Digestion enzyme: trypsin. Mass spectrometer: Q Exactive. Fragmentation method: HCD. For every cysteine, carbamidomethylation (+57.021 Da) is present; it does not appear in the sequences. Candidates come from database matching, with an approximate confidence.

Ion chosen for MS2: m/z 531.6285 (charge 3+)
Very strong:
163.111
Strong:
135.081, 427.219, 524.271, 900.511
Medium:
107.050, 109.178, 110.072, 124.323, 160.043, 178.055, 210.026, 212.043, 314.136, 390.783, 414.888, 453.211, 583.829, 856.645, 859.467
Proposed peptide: PSELPPLSDLHLFK
Estimated probability: 0.80
Next best: something else (prob. 0.20)
Precursor neutral mass: 1591.864 Da
Assigned peaks:
H immonium: 110.072
b3: 314.136
b4: 427.219
internal SDLH: 453.211
b5: 524.271
y10²⁺: 583.829
y7: 859.467